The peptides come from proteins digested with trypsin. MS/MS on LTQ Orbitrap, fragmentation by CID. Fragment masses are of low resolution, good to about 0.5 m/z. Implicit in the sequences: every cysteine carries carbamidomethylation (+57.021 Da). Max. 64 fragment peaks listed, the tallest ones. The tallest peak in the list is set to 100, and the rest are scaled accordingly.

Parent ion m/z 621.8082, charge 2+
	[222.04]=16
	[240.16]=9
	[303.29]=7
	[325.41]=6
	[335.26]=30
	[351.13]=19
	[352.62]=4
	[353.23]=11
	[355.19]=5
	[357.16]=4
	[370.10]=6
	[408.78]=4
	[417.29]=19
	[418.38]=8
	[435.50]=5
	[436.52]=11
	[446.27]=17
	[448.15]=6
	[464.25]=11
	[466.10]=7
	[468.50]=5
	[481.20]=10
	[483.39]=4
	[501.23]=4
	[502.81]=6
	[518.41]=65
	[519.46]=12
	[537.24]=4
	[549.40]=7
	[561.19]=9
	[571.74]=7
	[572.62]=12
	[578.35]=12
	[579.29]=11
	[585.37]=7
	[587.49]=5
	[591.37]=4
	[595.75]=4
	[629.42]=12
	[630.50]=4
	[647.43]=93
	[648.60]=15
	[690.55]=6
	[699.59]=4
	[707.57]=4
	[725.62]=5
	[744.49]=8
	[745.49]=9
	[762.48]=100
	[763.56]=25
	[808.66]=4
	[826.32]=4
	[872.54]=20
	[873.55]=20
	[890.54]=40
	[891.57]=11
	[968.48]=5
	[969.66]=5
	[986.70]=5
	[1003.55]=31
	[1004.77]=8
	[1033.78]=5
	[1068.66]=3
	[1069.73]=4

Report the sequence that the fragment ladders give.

Precursor (2+) at m/z 621.8082: neutral mass 1241.602 Da.

y-ion series, C-terminus onward, starting at 19.018 (water plus a proton):
y2 303.29: +284.27 = a gap that could be F + H, or H + M(+15.99), or K/Q + R
y3 417.29: +114.00 = N
y4 518.41: +101.12 = T
y5 647.43: +129.02 = E
y6 762.48: +115.05 = D
y7 890.54: +128.06 = K/Q
y8 1003.55: +113.01 = L/I
Mass difference, last y ion to MH+: 239.06 = a gap (residues unknown)

The b ions, taken from the N-terminus, build up from a proton (1.007):
b? 240.16: +239.15 = a gap (residues unknown)
b? 353.23: +113.07 = L/I
b? 481.20: +127.97 = K/Q
b? 725.62: +244.42 = a gap that could be D + E, or F + P, or L/I + M, or M(+15.99) + P
b? 826.32: +100.70 = T
b? 1068.66: +242.34 = a gap that could be E + L/I, or K/Q + N
Taking water and the last b ion from MH+ leaves 155.94 = R

b 1068.66 plus y 303.29 differs from the neutral mass plus two protons by 128.33 = K/Q

Putting the steps together: [239.15 Da]L(K/Q)DETN(K/Q)R. This is not a full sequence. I and L are not distinguished.

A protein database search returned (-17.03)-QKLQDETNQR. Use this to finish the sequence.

239.15 = (-17.03)-QK (calculated 239.127)
Whole peptide: calculated 1241.600 Da, measured 1241.602.

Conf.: very high
What each peak is: {"303.29": "y2", "417.29": "y3", "518.41": "y4", "647.43": "y5", "762.48": "y6", "890.54": "y7", "1003.55": "y8", "240.16": "b2", "353.23": "b3", "481.20": "b4", "725.62": "b6", "826.32": "b7", "1068.66": "b9", "501.23": "y4-NH3", "629.42": "y5-H2O", "744.49": "y6-H2O", "745.49": "y6-NH3", "872.54": "y7-H2O", "873.55": "y7-NH3", "222.04": "b2-H2O", "335.26": "b3-H2O", "464.25": "b4-NH3", "578.35": "b5-H2O", "325.41": "a3", "519.46": "y4 13C", "648.60": "y5 13C", "763.56": "y6 13C", "891.57": "y7 13C"}